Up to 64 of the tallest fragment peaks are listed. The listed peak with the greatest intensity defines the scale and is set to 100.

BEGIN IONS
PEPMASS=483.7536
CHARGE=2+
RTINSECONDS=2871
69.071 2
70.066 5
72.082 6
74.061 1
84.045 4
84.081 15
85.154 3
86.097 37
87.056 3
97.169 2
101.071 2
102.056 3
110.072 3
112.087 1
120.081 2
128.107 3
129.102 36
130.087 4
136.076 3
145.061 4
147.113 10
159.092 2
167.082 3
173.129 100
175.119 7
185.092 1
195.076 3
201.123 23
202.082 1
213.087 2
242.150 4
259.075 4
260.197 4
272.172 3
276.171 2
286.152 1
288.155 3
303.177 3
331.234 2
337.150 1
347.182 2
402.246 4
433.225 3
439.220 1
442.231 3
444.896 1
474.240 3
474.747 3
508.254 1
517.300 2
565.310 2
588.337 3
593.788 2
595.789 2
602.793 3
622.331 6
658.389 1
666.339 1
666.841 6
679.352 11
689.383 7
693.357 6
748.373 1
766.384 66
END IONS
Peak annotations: y1 +R 175.119 | y2 +Q 303.177 | y3 +V 402.246 | y4 +Y 565.310 | y5 +G 622.331 | y6 +G 679.352 | y7 +S 766.384 | b2 +SI 201.123 | b3 +S 288.155 | y2-NH3 286.152 | y7-H2O 748.373 | a2 173.129 | prec-H2O++ 474.747 | SG internal 145.061 | SGG internal 202.082 | V immonium 72.082 | Q-NH3 immonium 84.045 | L/I immonium 86.097 | Q immonium 101.071 | R-NH3 immonium 112.087 | Y immonium 136.076
Leading candidate: SISGGYVQR [99%]
Elemental formula: C41H67N13O14 | Calculated monoisotopic mass: 965.4930 Da | Matched intensity: 63% | Bonds covered: 7 of 8 | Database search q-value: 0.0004 | Protein: LP18708p (nocte, Q9W2U7) | Protein positions: 879-887

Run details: organism=Drosophila melanogaster. Recorded for this sample: strain: S2R+; material: cells; genotype: control knockdown (lacZ dsRNA). Enzymatic digestion was performed using trypsin. Which instrument and fragmentation? Q Exactive Plus and HCD.